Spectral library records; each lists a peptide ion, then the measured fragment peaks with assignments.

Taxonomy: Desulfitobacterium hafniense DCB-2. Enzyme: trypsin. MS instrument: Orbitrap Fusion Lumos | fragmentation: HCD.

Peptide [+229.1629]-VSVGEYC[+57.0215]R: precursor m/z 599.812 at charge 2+
110.072;792,
112.051;544,
112.088;803 imm. R-NH3,
115.087;546,
116.071;1091,
133.044;1287 imm. C(cam),
136.076;4854 imm. Y,
156.178;519,
158.093;1140 y(1)-NH3,
159.114;558,
175.120;4128 y(1),
178.249;1254,
178.255;3000,
181.098;557,
188.161;834,
230.171;10000 cleaved tag,
247.198;1465,
255.147;717,
301.209;466,
301.246;2460 a(1),
318.125;2605 y(2)-NH3,
324.103;851 internal-YC[+57.0215],
329.241;2384 b(1),
331.219;784,
335.152;740 y(2),
350.136;817 internal-GEY,
358.231;1064,
376.277;956,
398.670;612,
416.273;2177 b(2),
448.205;823,
471.315;510,
476.202;488,
481.190;1108 y(3)-NH3,
498.216;1731 y(3),
515.342;2003 b(3),
536.314;1790,
554.173;468,
554.306;926,
572.364;2595 b(4),
586.334;466,
587.302;572,
613.287;813,
667.253;699 y(5)-NH3,
673.412;1813 a(5),
684.280;942 y(5),
701.408;5522 b(5),
729.339;621,
783.350;740 y(6),
823.413;515,
830.460;528,
831.461;612,
836.474;641 a(6),
864.473;1753 b(6),
870.381;3860 y(7),
969.448;1661,
1023.467;497,
1024.461;773,
1026.475;894,
1040.488;4319,
1040.562;705,
1041.487;7437,
1043.498;3384,
1044.569;472
Estimated confidence: 0.99

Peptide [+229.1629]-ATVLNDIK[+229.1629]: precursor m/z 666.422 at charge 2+
110.072;956,
116.071;354,
120.081;308,
136.076;289,
173.129;599 internal-TV-CO,
173.150;589,
176.160;421,
178.251;3895,
178.258;317,
186.154;729,
188.160;627,
188.166;309,
201.124;549 internal-TV,
228.135;332 internal-LN,
230.171;10000 cleaved tag,
230.177;652,
273.213;2201 a(1),
301.208;4126 b(1),
313.244;309,
329.239;340,
343.162;929 internal-LND,
358.230;991,
374.262;1232 a(2),
376.277;4526 y(1),
384.247;384 b(2)-H2O,
402.257;4603 b(2),
411.398;305,
429.305;501,
448.018;290,
473.256;295,
473.330;1675 a(3),
474.631;288,
483.315;500 b(3)-H2O,
489.362;8192 y(2),
500.343;397,
501.326;4889 b(3),
512.786;301,
525.274;294,
567.319;302,
604.390;1351 y(3),
614.410;2906 b(4),
631.436;435,
657.910;391 p-NH3^2,
700.368;285,
701.407;399 y(4)-NH3,
718.433;2536 y(4),
728.453;923 b(5),
826.454;428 b(6)-NH3,
831.517;2966 y(5),
843.480;8530 b(6),
917.416;316,
930.585;1340 y(6),
934.557;287,
956.565;1382 b(7),
963.941;318,
974.575;411,
1031.633;2312 y(7),
1102.671;1568,
1156.692;752,
1157.688;800,
1159.696;642,
1173.709;2929,
1174.707;4333,
1176.717;3079
Estimated confidence: 0.99

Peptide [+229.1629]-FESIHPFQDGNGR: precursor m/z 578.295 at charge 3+
101.071;295 imm. Q,
110.072;10000 imm. H,
116.071;548,
120.081;1270 imm. F,
136.076;720,
141.103;288,
158.093;651 y(1)-NH3,
172.072;246 internal-GN,
175.119;1059 y(1),
178.253;4026,
217.134;3589 internal-PF-CO,
230.171;2389 cleaved tag,
232.141;577 y(2),
235.120;461 internal-HP,
245.129;1052 internal-PF,
263.114;244,
263.908;273,
271.750;250,
276.135;365 internal-FQ,
277.119;267,
329.158;269 y(3)-NH3,
349.246;506 a(1),
368.169;306,
373.188;411 internal-PFQ,
376.277;1133,
377.241;834 b(1),
394.540;270,
403.206;5259 y(4),
422.233;560 b(5)^2,
445.711;1040 y(8)^2,
463.309;1215,
478.288;569 a(2),
490.320;293,
501.209;264 y(5)-NH3,
505.235;373 y(9)-H2O^2,
506.283;2930 b(2),
516.337;275,
518.233;2084 y(5),
550.326;247,
565.322;1191 a(3),
575.305;1091 b(3)-H2O,
593.316;9395 b(3),
608.327;348 b(8)^2,
624.989;256,
628.281;554 y(6)-H2O,
629.266;844 y(6)-NH3,
646.293;3628 y(6),
678.405;3462 a(4),
679.884;250,
688.390;1541 b(4)-H2O,
706.400;5649 b(4),
758.324;271,
759.403;474,
793.361;3823 y(7),
815.464;1135 a(5),
843.459;1230 b(5),
844.256;243,
856.367;280,
856.454;444,
872.402;335 y(8)-H2O,
873.396;424 y(8)-NH3,
874.388;414,
890.414;5981 y(8),
1513.018;300
Estimated confidence: 0.99

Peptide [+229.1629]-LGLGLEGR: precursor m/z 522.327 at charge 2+
112.087;494 imm. R-NH3,
116.071;896,
143.118;520,
155.082;555,
158.093;2147 y(1)-NH3,
169.098;538,
171.077;666,
171.113;544,
172.109;506,
173.150;536,
175.120;2293 y(1),
176.160;650,
178.255;1110,
188.160;673,
200.104;488,
207.077;484,
215.115;1168 y(2)-NH3,
224.104;2249,
228.135;954 internal-GLG,
230.171;10000 cleaved tag,
232.141;5735 y(2),
297.157;1559,
315.261;2348 a(1),
326.147;784,
343.256;2882 b(1),
359.215;917,
365.241;2047,
376.278;1082,
393.235;4482,
400.278;1711 b(2),
430.289;836,
463.310;887,
485.367;905 a(3),
494.284;5058,
513.363;1539 b(3),
531.291;748 y(5),
534.348;1220,
544.332;1324,
570.384;5205 b(4),
604.372;598,
631.365;740,
632.368;1162,
644.374;511 y(6),
647.432;921,
648.435;1183,
655.474;1513 a(5),
683.468;3022 b(5),
689.389;550,
701.397;3198 y(7),
705.420;525,
715.404;498,
733.415;621,
747.504;567,
784.516;1066 a(6),
792.452;492,
812.511;2422 b(6),
814.480;1568,
816.505;535,
868.494;1008,
871.502;580,
885.518;5045,
886.518;5941,
888.528;2274,
889.526;3289
Estimated confidence: 0.99

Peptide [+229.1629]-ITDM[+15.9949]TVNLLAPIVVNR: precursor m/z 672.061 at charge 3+
155.119;450,
169.098;523 internal-AP,
175.120;1472 y(1),
178.254;1571,
183.114;477,
183.150;2712 internal-PI-CO,
200.140;1041 internal-NL-CO,
211.145;2103 internal-PI,
214.120;603 internal-VN,
228.135;938 internal-NL,
230.171;716 cleaved tag,
272.137;1083 y(2)-NH3,
282.183;869 internal-LAP,
289.163;517 y(2),
310.214;1886 internal-PIV,
315.261;468 a(1),
341.220;508 internal-NLL,
343.256;1281 b(1),
349.210;796,
349.224;564 y(6)^2,
353.688;1179,
360.706;463,
363.207;638,
371.205;757 y(3)-NH3,
386.202;699,
388.232;770 y(3),
395.206;1241,
398.744;482,
404.212;750,
409.283;537 internal-PIVV,
430.743;1998,
444.304;633 b(2),
444.740;619,
487.301;2242 y(4),
501.763;489,
535.311;1360,
559.332;4136 b(3),
567.310;1355,
600.385;1218 y(5),
628.355;495,
642.369;1077 b(4)-CH4SO,
680.412;832 y(6)-NH3,
697.438;10000 y(6),
706.368;1866 b(4),
715.423;569,
725.406;692,
741.437;806,
743.416;1213 b(5)-CH4SO,
763.388;1038,
768.475;5806 y(7),
779.420;615 a(5),
789.405;2128 b(5)-H2O,
807.416;4255 b(5),
842.486;468 b(6)-CH4SO,
854.522;477,
881.560;3850 y(8),
906.484;1181 b(6),
935.491;764,
956.528;1610 b(7)-CH4SO,
994.641;687 y(9),
995.648;706 y(9) 13C,
1020.526;3381 b(7),
1108.687;3501 y(10),
1133.612;978 b(8)
Estimated confidence: 0.99

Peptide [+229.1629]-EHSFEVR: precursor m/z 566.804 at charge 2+
100.113;582,
101.116;670,
102.055;441 imm. E,
110.072;3289 imm. H,
116.071;660,
120.081;1551 imm. F,
142.098;661,
158.093;1653 y(1)-NH3,
171.093;1153,
175.120;6916 y(1),
188.160;561,
201.124;445,
207.114;744 internal-SF-CO,
225.099;1271 internal-HS,
230.171;3999 cleaved tag,
234.643;605,
235.109;563 internal-SF,
248.641;988,
257.162;1513 y(2)-NH3,
267.110;567,
274.189;10000 y(2),
277.120;511 internal-FE,
278.160;590,
283.152;1302,
292.157;1482,
331.220;2006 a(1),
342.689;651,
351.694;1365,
356.687;741 b(4)-H2O^2,
359.215;3563 b(1),
364.152;704 internal-SFE,
365.692;985 b(4)^2,
376.278;454,
416.216;462,
429.270;561,
430.214;2385 b(5)^2,
447.317;564,
468.280;1127 a(2),
485.308;1006,
496.275;3174 b(2),
500.307;606,
501.212;1066 internal-HSFE,
535.317;1369,
550.301;601 y(4),
555.312;877 a(3),
557.799;511 p-H2O^2,
583.307;3494 b(3),
629.350;1129,
637.333;1765 y(5),
702.381;1543 a(4),
704.419;550,
712.366;798 b(4)-H2O,
730.376;2587 b(4),
757.366;754 y(6)-NH3,
774.393;4449 y(6),
831.424;2260 a(5),
859.419;5915 b(5),
903.435;1243,
957.451;898,
960.459;707,
974.473;5223,
975.473;6122,
977.482;3642,
978.481;3776
Estimated confidence: 0.99